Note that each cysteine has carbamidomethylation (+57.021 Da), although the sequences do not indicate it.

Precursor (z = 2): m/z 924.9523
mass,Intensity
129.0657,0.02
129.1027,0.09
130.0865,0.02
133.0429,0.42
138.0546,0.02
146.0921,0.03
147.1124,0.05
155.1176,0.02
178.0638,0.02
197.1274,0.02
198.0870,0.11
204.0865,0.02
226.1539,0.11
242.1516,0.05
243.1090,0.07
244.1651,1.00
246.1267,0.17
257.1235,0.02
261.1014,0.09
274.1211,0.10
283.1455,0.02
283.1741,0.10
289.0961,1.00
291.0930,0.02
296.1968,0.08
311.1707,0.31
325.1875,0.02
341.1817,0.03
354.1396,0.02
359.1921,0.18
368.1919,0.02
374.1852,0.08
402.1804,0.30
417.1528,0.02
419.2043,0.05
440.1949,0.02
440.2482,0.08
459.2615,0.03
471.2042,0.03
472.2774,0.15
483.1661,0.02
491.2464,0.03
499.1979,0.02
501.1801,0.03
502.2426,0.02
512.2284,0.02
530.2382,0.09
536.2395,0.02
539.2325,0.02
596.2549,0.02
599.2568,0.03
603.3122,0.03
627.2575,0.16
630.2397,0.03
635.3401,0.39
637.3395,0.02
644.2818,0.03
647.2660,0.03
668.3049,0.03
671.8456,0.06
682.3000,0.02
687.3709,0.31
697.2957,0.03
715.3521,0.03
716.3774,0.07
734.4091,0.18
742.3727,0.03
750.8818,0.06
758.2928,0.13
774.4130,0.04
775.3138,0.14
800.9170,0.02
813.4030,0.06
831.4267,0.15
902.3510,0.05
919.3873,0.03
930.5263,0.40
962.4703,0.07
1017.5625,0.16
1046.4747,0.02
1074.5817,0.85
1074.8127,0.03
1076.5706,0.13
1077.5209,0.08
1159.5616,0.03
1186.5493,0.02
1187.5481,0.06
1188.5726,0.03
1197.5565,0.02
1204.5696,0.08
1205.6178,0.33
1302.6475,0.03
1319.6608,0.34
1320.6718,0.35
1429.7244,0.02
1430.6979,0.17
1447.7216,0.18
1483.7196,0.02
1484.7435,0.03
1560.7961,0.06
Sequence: GACIQNMGSPVVYLDPK
Conf.: very strong
Alternative assignments: none in contention
Modified residues: only the fixed ones
Calculated monoisotopic mass: 1847.8910 Da
Mass error: -0.5 ppm
Bonds covered: 14 of 16
Neutral mass: 1847.890 Da
Residues the ladder does not order: G1-A2, P10-V11
What each peak is:
y1 +K	147.1124
y2 +P	244.1651
y3 +D	359.1921
y4 +L	472.2774
y5 +Y	635.3401
y6 +V	734.4091
y8 +PV	930.5263
y9 +S	1017.5625
y10 +G	1074.5817
y11 +M	1205.6178
y11^2+	603.3122
y12 +N	1319.6608
y13 +Q	1447.7216
y14 +I	1560.7961
b2 +GA	129.0657
b3 +C	289.0961
b4 +I	402.1804
b5 +Q	530.2382
b6 +N	644.2818
b7 +M	775.3138
y1-18	129.1027
y1-17	130.0865
y2-18	226.1539
y3-18	341.1817
y12-17	1302.6475
y13-18	1429.7244
y13-17	1430.6979
y13-18^2+	715.3521
b5-18	512.2284
b6-17	627.2575
b7-17	758.2928
b9-17	902.3510
a3	261.1014
a4	374.1852
a5	502.2426
internal PV	197.1274
internal IQ	242.1516
internal QN	243.1090
internal CI-28	246.1267
internal CI	274.1211
internal PVV	296.1968
internal PVVY	459.2615
internal VYLD	491.2464
internal PVVYLD	687.3709
Imm-C(cam)	133.0429
y12 isotope	1320.6718

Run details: Derived from Nezara viridula. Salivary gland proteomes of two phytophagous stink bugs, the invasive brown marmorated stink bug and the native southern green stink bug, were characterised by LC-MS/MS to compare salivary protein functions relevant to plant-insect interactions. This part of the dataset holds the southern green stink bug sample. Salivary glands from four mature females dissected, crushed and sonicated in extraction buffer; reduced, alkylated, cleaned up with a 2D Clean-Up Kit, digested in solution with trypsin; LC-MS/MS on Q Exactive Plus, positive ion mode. Digestion: trypsin. Spectrometer: Q Exactive Plus.